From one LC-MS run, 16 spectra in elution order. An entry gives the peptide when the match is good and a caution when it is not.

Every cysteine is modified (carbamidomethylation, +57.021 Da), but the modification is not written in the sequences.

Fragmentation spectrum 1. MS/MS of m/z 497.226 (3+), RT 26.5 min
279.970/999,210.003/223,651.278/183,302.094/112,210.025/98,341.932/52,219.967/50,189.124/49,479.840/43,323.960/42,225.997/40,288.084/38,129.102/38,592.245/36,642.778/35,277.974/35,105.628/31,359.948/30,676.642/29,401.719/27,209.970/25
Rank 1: none found

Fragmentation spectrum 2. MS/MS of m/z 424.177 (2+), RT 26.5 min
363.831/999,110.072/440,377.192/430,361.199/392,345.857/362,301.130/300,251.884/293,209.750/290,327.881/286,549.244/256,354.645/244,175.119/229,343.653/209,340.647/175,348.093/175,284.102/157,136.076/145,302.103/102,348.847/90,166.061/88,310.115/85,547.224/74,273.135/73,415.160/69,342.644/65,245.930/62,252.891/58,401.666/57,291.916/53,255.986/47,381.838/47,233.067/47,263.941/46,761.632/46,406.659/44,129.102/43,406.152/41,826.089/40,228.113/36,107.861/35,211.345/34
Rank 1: unassigned

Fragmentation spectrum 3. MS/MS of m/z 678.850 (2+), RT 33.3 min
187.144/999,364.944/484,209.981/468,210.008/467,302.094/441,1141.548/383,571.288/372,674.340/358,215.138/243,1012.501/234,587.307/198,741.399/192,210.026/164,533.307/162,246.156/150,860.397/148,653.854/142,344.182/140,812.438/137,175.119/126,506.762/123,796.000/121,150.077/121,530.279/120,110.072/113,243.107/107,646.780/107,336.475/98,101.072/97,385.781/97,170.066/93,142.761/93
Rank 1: none found

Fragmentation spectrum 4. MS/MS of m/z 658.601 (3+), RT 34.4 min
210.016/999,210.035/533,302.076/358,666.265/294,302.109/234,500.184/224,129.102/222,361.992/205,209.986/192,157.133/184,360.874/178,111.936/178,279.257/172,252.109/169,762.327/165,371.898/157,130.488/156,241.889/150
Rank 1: NHPDAMIESGCEEDNQK - 60%; else something else - 40%
What each peak is: 129.10 is y1-H2O | 252.11 is b2 | 666.27 is b6 | 762.33 is y6

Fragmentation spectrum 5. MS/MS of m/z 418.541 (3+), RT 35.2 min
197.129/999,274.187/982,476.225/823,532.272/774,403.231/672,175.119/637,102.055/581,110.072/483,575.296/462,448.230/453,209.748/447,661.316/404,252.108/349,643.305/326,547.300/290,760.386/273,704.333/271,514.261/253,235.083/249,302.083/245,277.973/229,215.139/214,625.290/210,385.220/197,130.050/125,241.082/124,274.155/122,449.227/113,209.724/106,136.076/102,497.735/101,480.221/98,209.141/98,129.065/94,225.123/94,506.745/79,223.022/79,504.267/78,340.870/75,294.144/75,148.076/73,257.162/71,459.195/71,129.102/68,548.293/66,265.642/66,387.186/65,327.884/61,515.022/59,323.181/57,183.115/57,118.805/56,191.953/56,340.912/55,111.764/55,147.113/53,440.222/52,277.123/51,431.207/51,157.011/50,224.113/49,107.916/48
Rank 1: ELNHVEEEVR - 99%
What each peak is: 102.06 is a1 | 110.07 is immonium H | 175.12 is y1 | 215.14 is a2 | 224.11 is internal-NH-CO | 225.12 is b2-H2O | 252.11 is internal-NH | 257.16 is y2-NH3 | 274.19 is y2 | 385.22 is y3-H2O | 403.23 is y3 | 440.22 is y7-H2O 2+ | 449.23 is y7 2+ | 476.23 is b4-H2O | 480.22 is internal-NHVE | 497.74 is y8-NH3 2+ | 514.26 is y4-H2O | 532.27 is y4 | 575.30 is b5-H2O | 643.31 is y5-H2O | 661.32 is y5 | 704.33 is b6-H2O | 760.39 is y6

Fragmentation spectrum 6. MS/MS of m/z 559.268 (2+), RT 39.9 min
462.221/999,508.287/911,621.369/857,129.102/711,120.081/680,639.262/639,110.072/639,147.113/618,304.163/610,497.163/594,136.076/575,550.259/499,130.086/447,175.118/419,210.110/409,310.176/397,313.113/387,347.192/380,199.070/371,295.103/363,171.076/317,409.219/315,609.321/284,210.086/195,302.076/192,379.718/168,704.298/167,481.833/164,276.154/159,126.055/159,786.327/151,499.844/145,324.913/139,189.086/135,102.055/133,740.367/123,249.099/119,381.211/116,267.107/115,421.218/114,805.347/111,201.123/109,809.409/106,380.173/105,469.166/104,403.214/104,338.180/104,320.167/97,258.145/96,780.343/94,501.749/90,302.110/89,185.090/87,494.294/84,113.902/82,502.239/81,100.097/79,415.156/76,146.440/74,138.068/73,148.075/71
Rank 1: DDEHIVAYR - 98%
What each peak is: 102.06 is immonium E | 110.07 is immonium H | 136.08 is immonium Y | 175.12 is y1 | 338.18 is y2 | 379.72 is y6 2+ | 409.22 is y3 | 469.17 is a4 | 497.16 is b4 | 501.75 is y8 2+ | 508.29 is y4 | 550.26 is prec-H2O 2+ | 621.37 is y5 | 780.34 is b7

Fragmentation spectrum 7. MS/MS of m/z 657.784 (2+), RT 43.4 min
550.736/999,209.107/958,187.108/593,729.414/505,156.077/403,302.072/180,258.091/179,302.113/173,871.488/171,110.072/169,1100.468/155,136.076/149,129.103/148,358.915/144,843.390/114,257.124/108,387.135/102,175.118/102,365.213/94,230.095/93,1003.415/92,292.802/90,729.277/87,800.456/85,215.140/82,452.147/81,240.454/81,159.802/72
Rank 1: unknown

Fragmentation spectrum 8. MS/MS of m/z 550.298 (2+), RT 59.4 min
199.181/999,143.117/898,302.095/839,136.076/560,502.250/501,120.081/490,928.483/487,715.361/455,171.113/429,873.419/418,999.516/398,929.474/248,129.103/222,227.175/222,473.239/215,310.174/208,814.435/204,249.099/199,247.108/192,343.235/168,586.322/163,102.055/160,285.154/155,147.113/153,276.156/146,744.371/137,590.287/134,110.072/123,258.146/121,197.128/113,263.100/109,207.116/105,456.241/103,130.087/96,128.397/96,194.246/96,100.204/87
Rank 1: LIELEPEEK - 90%
What each peak is: 102.06 is immonium E | 129.10 is y1-H2O | 130.09 is y1-NH3 | 147.11 is y1 | 199.18 is a2 | 227.18 is b2 | 258.15 is y2-H2O | 276.16 is y2 | 502.25 is y4 | 744.37 is y6 | 873.42 is y7
Probably co-isolated: VANVELYYK/2 at m/z 549.80, with 171.11 is b2 | 285.15 is b3 | 310.17 is y2 | 473.24 is y3 | 586.32 is y4 | 715.36 is y5 | 814.44 is y6 | 999.52 is y8

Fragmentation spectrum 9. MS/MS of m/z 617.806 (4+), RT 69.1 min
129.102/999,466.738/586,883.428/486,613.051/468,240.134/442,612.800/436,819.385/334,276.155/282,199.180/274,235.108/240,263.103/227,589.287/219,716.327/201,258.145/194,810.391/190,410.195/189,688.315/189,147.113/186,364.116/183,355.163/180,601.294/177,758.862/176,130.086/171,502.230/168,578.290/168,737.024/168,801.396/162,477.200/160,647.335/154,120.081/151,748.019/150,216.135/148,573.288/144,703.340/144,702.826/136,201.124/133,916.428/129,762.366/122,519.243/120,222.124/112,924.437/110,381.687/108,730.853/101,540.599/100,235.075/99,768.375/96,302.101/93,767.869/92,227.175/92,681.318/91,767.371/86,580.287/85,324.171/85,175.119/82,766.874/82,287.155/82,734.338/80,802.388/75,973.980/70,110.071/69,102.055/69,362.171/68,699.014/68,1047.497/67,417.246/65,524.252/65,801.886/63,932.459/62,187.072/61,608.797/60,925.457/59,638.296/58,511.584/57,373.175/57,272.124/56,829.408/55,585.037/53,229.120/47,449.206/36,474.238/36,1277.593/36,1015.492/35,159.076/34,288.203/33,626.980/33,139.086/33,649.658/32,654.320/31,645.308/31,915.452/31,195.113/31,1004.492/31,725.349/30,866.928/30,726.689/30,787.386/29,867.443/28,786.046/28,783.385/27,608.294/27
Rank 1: LLSM(ox)EIPAHVSDNLRDEDIER - 85%; else something else - 15%
What each peak is: 102.06 is immonium E | 110.07 is immonium H | 175.12 is y1 | 199.18 is a2 | 227.18 is b2 | 417.25 is y3 | 580.29 is y9 2+ | 589.29 is y15 3+ | 626.98 is y16 3+ | 681.32 is y11 2+ | 703.34 is b13-H2O 2+ | 730.85 is y12 2+ | 748.02 is y19 3+ | 883.43 is y15 2+ | 1004.49 is y17 2+

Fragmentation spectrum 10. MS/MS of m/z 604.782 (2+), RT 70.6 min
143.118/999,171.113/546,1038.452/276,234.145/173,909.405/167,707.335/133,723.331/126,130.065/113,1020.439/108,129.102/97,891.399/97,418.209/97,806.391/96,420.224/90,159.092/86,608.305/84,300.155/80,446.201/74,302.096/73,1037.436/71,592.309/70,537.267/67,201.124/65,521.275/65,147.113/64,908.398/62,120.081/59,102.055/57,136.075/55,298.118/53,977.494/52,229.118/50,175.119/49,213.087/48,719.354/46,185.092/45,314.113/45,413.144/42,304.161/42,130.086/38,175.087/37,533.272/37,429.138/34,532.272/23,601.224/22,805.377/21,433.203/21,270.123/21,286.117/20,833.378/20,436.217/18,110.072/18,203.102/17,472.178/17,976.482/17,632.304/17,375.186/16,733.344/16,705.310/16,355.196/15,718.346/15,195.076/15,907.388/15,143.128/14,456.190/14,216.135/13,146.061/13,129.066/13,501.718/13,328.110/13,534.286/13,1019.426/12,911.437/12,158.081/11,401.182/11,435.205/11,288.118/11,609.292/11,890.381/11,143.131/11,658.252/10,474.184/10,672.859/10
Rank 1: no confident match

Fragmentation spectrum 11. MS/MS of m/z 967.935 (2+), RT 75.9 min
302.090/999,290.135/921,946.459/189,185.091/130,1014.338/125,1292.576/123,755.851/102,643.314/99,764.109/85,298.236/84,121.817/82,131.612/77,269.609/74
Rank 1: DDFSNVLKEEDPANAPSS - 60%; else something else - 40%
What each peak is: 290.14 is y3 | 643.31 is y7 | 1292.58 is b11

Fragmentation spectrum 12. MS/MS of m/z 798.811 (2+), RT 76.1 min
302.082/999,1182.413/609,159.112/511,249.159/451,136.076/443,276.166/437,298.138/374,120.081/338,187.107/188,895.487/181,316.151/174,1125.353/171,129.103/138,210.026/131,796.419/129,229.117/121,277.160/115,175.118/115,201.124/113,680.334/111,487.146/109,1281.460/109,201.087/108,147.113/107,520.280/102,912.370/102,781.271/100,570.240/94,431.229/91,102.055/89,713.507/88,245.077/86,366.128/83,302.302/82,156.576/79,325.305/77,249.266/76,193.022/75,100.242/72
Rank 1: VSEEDDGSESEEER - 35%; else something else - 65%
What each peak is: 102.06 is immonium E | 159.11 is a2 | 175.12 is y1 | 187.11 is b2 | 298.14 is b3-H2O | 316.15 is b3 | 1281.46 is y11

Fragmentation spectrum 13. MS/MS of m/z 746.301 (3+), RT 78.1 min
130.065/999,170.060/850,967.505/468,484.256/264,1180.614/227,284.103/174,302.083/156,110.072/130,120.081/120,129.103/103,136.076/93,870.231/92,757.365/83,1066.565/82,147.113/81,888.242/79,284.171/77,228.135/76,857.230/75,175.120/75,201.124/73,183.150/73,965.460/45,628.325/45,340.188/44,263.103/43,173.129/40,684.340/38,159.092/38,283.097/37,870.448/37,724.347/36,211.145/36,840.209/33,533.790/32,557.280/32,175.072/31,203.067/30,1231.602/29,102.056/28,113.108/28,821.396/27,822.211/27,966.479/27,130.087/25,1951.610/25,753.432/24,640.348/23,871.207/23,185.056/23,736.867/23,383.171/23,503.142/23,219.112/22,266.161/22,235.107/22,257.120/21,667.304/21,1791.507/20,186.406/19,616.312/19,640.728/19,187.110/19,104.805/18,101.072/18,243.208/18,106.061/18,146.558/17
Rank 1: no peptide assigned

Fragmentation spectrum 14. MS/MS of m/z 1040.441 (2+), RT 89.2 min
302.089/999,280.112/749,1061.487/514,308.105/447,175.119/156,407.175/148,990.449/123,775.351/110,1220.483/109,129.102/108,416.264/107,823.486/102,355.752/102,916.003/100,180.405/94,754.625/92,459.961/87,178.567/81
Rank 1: unknown

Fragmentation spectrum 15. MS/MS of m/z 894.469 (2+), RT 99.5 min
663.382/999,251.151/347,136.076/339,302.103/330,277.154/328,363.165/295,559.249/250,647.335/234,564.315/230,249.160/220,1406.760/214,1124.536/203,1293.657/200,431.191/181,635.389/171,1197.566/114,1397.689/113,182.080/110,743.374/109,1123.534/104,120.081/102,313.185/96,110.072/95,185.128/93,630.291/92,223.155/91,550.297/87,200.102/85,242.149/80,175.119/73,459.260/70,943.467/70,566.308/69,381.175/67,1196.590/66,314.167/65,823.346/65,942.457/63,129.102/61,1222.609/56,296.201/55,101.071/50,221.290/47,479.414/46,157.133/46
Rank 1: no confident match

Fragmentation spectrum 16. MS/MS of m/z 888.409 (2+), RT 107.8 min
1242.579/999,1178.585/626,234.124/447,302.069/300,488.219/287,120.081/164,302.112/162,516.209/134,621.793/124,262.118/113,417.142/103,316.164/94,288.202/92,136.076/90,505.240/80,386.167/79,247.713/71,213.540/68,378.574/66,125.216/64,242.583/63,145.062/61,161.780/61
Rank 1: WDDGRCVADGNELLR - 35%; else something else - 65%
What each peak is: 288.20 is y2 | 302.11 is b2 | 417.14 is b3

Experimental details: The specimen is from Arabidopsis thaliana. Experimental condition: strain: Columbia-0; genotype: wild type. For digestion, trypsin was used. Tandem mass spectra were obtained on Q Exactive HF by means of HCD fragmentation.